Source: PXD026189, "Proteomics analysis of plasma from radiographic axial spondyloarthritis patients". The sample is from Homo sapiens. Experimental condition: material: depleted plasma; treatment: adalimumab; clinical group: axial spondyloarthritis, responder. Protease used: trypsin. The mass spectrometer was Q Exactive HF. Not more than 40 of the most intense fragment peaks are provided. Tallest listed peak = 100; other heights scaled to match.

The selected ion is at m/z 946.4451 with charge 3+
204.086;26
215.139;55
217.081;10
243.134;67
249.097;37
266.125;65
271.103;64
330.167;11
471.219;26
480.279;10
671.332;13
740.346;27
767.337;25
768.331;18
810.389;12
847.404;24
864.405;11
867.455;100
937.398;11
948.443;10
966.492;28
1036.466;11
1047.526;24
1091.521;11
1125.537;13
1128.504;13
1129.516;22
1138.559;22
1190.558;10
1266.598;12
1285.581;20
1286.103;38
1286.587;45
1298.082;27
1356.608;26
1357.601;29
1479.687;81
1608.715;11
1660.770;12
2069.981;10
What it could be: {"LESEETM[Oxidation]VLEAHDAQGDVPVTVTVHD": "fairly confident, 90%"}
Mods: oxidation on M7 | Calculated monoisotopic mass: 2836.3073 Da | Mass error: +2.2 ppm | Bond coverage: 9 of 25 | Neutral mass: 2836.313 Da | Termini: one end was not made by the enzyme | Residues the ladder does not order: L1-E2, T6-E10, A11-Q15, G16-V18, P19-V20, T21-V22, T23-V24, H25-D26
Peaks accounted for: y8 at 867.455, b2 at 243.134, y2 at 271.103, a2 at 215.139, y24 2+ at 1298.082, y4 at 471.219, y11 at 1138.559, y6 at 671.332, y21 2+ at 1125.537, y16 at 1660.770, b3 at 330.167